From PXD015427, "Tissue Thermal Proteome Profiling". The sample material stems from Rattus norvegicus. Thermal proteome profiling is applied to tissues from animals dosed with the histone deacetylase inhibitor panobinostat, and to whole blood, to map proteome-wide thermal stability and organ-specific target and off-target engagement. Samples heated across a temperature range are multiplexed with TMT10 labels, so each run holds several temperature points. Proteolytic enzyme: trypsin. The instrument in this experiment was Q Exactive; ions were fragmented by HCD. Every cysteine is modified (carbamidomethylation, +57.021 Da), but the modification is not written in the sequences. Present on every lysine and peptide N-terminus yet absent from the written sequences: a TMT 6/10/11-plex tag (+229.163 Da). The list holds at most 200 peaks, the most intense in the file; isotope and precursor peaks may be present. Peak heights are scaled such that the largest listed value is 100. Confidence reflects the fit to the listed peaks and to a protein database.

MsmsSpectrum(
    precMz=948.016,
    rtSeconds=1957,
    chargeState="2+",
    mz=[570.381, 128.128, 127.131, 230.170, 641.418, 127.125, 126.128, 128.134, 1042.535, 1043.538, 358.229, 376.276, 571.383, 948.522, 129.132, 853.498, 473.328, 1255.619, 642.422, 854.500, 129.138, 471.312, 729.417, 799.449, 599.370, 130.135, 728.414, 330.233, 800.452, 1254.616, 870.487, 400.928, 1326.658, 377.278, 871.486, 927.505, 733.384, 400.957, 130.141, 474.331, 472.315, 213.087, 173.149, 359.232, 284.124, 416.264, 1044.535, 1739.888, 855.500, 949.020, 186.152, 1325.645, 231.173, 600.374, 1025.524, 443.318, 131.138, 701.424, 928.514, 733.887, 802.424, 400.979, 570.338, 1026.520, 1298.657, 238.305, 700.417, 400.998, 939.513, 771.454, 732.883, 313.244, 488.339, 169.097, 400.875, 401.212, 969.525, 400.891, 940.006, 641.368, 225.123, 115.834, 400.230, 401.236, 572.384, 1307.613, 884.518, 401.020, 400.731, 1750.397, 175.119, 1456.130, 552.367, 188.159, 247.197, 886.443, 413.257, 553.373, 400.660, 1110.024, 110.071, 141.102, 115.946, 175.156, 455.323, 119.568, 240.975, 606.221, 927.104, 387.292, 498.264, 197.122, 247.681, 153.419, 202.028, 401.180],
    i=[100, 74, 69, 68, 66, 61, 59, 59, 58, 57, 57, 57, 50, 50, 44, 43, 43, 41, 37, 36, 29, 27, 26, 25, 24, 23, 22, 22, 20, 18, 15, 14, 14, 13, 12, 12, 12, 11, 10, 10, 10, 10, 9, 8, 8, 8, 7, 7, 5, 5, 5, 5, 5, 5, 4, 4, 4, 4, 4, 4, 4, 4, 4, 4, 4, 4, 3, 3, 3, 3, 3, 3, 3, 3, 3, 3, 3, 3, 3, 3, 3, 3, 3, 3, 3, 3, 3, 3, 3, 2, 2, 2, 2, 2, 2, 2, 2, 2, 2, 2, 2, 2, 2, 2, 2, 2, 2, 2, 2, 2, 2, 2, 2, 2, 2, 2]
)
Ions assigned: 570.381: y3, 128.128: tag reporter, 127.131: tag reporter, 230.170: intact tag, 641.418: y4, 127.125: tag reporter, 126.128: tag reporter, 128.134: tag reporter, 1042.535: b8, 1043.538: b8 13C, 358.229: b1, 376.276: y1, 571.383: y3 13C, 129.132: tag reporter, 853.498: y6, 473.328: y2, 642.422: y4 13C, 854.500: y6 13C, 129.138: tag reporter, 471.312: b2, 799.449: b5, 599.370: b3, 130.135: tag reporter, 728.414: b4, 330.233: a1, 800.452: b5 13C, 1254.616: b10, 870.487: b6, 377.278: y1 13C, 871.486: b6 13C, 927.505: b7, 130.141: tag reporter, 474.331: y2 13C, 472.315: b2 13C, 213.087: internal DP, 359.232: b1 13C, 284.124: internal PDA, 1044.535: b8 13C2, 855.500: y6 13C2, 1325.645: b11, 231.173: intact tag 13C, 600.374: b3 13C, 443.318: a2, 131.138: tag reporter, 928.514: b7 13C, 700.417: a4, 771.454: a5, 169.097: internal AP, 572.384: y3 13C2, 552.367: y3-H2O, 141.102: internal AP-CO
ID: QLQEAAGDPDAPPK
Certainty: 99%
PTMs: only the fixed ones | Chemical formula: C77[13C]8H137N19[15N]2O27 | Theoretical neutral mass: 1894.0202 Da | Explained intensity: 81% | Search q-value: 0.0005 | From protein: Zinc finger TRAF-type-containing protein 1 (Zftraf1, P0DW89) | Location: 60-73 | Organism: Rattus norvegicus | Stretches of unproven order: P9-D10